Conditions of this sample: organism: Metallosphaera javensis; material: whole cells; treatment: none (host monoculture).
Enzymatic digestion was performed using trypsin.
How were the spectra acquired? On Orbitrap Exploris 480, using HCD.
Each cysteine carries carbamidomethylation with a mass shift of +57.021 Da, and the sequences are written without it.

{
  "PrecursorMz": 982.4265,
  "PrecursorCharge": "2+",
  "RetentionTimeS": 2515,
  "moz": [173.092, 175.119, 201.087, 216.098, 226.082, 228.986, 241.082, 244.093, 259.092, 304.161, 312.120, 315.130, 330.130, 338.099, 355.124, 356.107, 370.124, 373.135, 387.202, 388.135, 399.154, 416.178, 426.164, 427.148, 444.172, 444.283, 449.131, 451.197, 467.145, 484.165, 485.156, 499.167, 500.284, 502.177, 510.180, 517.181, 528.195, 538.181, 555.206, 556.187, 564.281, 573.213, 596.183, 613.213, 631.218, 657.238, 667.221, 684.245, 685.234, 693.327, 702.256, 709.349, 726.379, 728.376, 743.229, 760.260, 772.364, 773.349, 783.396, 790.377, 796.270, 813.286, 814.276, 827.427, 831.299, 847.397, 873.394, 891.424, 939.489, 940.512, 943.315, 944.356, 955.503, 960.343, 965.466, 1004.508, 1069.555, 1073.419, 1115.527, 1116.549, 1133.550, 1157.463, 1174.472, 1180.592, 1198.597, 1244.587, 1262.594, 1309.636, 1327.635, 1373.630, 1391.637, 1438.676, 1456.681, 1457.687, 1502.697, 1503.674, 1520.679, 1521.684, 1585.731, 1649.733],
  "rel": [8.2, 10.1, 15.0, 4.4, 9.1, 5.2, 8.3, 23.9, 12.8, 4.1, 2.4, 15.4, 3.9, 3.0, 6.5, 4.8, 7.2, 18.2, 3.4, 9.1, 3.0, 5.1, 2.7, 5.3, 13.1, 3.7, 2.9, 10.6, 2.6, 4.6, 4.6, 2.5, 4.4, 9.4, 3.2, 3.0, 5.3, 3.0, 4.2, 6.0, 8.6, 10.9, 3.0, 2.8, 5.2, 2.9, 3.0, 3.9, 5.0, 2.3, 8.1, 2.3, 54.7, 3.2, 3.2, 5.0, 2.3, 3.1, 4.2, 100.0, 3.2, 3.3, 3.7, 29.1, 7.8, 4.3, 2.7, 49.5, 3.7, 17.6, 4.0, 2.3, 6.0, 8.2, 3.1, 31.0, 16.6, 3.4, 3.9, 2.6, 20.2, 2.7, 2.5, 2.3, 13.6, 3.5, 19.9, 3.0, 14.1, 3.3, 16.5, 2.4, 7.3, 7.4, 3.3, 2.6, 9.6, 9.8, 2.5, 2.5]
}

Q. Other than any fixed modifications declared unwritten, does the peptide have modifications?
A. Yes. Modification(s): oxidation on M14.

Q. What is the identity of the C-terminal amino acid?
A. Arginine, symbol R.

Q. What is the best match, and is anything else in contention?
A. AENEEEEELTPELM[Oxidation]ER (very high, 99%)

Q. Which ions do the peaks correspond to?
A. 790.377 y6, 726.379 y6-64, 891.424 y7, 1004.508 y8, 827.427 y7-64, 244.093 int(EN), 1133.550 y9, 1262.594 y10, 373.135 int(ENE), 940.512 y8-64, 1069.555 y9-64, 1391.637 y11, 315.130 b3, 201.087 b2, 1327.635 y11-64, 1198.597 y10-64, 444.172 b4, 259.092 int(EE), 573.213 b5, 451.197 y3, 175.119 y1, 1521.684 y12 13C, 1520.679 y12, 502.177 int(ENEE), 226.082 int(EN-18), 388.135 int(EEE), 564.281 y4, 241.082 int(EE-18), 173.092 a2, 960.343 b8, 702.256 b6, 831.299 b7, 1457.687 y12-64 13C, 1456.681 y12-64, 370.124 int(EEE-18), 355.124 int(ENE-18), 556.187 b5-17, 427.148 b4-17, 416.178 a4, 685.234 b6-17, 500.284 y4-64, 216.098 int(EN-28), 555.206 b5-18, 304.161 y2, 943.315 b8-17, 684.245 b6-18, 814.276 b7-17, 1244.587 y10-18, 387.202 y3-64, 1073.419 b9, 813.286 b7-18, 1373.630 y11-18, 773.349 y6-17, 517.181 int(EEEE), 426.164 b4-18, 1174.472 b10, 1585.731 y13-64, 1649.733 y13, 772.364 y6-18, 693.327 y5